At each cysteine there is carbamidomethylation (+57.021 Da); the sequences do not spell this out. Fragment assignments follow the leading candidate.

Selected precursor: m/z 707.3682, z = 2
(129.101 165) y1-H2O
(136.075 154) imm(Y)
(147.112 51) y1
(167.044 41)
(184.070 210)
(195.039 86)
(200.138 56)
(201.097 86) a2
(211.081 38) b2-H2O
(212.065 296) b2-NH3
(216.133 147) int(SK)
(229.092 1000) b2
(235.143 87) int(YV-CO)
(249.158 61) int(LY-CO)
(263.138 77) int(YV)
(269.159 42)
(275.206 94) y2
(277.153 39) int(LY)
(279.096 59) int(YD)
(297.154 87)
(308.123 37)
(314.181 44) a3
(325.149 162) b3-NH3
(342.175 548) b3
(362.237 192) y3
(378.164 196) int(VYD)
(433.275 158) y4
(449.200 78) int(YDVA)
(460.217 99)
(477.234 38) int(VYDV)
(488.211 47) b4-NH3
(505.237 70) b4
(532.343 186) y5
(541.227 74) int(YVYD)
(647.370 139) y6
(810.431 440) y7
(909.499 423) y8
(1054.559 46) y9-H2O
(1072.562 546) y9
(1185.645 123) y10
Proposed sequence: NNLYVYDVASKK
How sure: 0.99
PTMs: none | Precursor mass error: -5.7 ppm | Bonds covered: 10 of 11 | Protein match: Peptidase family S9B, dipeptidylpeptidase IV domain protein (Fjoh_1419, A5FK22) | Location: 157-168 | Organism: Flavobacterium johnsoniae | Residues whose order the peaks leave open: none

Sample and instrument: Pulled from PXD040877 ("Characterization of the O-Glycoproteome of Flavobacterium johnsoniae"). The sample under study is from Flavobacterium johnsoniae UW101. Recorded for this sample: strain: UW101; material: soluble fraction; extract: SDS-PAGE gel bands, trypsin digest. The enzyme used for digestion was trypsin. MS used: Orbitrap Fusion Lumos.